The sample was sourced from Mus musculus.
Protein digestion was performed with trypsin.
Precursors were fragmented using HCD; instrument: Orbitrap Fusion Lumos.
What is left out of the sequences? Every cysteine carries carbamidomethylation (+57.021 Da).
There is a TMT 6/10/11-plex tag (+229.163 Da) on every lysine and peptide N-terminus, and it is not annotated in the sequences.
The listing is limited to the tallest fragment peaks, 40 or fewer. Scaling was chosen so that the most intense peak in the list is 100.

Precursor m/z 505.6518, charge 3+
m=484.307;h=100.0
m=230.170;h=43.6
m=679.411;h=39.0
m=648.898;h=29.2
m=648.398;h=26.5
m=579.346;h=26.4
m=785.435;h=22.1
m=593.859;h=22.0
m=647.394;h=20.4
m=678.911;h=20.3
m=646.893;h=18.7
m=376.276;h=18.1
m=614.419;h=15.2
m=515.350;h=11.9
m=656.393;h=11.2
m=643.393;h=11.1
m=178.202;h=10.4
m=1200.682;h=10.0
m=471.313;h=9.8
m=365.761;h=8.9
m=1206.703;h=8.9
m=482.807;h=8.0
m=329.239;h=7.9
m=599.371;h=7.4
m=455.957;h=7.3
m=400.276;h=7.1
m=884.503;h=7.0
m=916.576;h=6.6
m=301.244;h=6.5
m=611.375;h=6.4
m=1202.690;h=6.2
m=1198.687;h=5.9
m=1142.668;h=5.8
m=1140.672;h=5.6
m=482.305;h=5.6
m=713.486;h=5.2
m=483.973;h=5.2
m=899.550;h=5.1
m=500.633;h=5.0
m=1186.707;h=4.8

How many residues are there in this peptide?
Its length is 10 residues.

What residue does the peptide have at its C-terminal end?
Lysine (K)

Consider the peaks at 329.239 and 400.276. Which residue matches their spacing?
The difference is 71.037, which corresponds to alanine (A), residue mass 71.037.

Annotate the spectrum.
y1 376.276 | y4++ 365.761 | y6 916.576 | y9 1186.707 | y9++ 593.859 | b1 329.239 | b2 400.276 | b3 471.313 | b4 599.371 | b5 656.393 | b6 785.435 | b7 884.503 | y2-NH3 515.350 | y3-NH3 614.419 | y4-NH3 713.486 | y6-NH3 899.550 | a1 301.244 | cleaved tag 230.170

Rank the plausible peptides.
VAAQGEVVRK [99%]

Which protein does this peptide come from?
Bifunctional glutamate/proline--tRNA ligase (Eprs1, Q8CGC7), residues 830 to 839.